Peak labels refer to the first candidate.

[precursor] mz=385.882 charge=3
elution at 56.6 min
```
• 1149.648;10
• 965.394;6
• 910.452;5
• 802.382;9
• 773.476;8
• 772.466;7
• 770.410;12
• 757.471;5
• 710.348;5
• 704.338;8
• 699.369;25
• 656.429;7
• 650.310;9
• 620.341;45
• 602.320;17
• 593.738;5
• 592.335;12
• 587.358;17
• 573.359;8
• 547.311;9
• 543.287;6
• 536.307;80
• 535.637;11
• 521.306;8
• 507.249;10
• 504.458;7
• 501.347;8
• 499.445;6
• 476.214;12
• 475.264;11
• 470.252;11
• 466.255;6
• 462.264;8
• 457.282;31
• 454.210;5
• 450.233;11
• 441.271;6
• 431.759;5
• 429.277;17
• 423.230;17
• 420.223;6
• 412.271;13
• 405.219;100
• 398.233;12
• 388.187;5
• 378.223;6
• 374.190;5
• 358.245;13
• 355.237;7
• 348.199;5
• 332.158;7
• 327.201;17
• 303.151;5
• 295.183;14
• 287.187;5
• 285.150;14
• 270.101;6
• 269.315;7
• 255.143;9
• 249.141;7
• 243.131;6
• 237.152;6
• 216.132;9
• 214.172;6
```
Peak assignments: 423.230 -> y3; 536.307 -> y4; 699.369 -> y5; 770.410 -> y6; 216.132 -> b2; 457.282 -> b5; 620.341 -> b6; 405.219 -> y3-H2O; 255.143 -> b3-H2O; 602.320 -> b6-H2O
Putative IDs:
1. SKGIAYIEFK - 99%
Mods: none
Formula: C55H86N12O15
Bond coverage: 5 of 9

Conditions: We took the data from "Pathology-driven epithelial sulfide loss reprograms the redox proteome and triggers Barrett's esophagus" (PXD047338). The sample analysed here came from Homo sapiens. Experimental condition: material: esophageal biopsy. Protein digestion was performed with trypsin. The measurements were made on timsTOF Pro 2.